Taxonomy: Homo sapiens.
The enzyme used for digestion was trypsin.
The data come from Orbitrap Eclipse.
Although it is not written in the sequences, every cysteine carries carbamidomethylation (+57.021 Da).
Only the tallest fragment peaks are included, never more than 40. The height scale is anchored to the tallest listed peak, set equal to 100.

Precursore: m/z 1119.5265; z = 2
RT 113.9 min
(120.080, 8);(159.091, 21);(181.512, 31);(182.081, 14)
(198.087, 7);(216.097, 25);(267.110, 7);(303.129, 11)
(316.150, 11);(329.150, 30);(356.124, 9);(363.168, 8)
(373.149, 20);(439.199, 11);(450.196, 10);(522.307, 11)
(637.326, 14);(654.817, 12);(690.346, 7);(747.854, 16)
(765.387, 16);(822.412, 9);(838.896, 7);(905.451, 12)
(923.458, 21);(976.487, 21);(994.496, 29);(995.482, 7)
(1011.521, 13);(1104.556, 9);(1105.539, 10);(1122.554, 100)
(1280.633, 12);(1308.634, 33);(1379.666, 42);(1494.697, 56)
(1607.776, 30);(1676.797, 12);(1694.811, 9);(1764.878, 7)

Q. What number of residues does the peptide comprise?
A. Peptide length = 20 residues.

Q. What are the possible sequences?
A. AVTLHDQGTAQWADLSSQFY - 99%

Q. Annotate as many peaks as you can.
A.
mz,ion
120.08,imm F
159.09,imm W
182.08,y1
198.09,int. SQ-H2O
216.10,int. SQ
303.13,int. SSQ
316.15,int. DLS
329.15,y2
363.17,int. SQF
373.15,int. WAD
439.20,y3-H2O
450.20,int. SSQF
522.31,b5
637.33,b6
654.82,b12^2
690.35,b13^2
747.85,b14^2
765.39,b7
822.41,b8
838.90,b16-H2O^2
905.45,b9-H2O
923.46,b9
976.49,b10-H2O
994.50,b10
1104.56,b11-H2O
1105.54,b11-NH3
1122.55,b11
1280.63,a12
1308.63,b12
1379.67,b13
1494.70,b14
1607.78,b15
1676.80,b16-H2O
1694.81,b16

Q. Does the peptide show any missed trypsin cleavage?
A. No site was missed.

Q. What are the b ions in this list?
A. b5, b6, b7, b8, b9, b10, b11, b12, b13, b14, b15 and b16.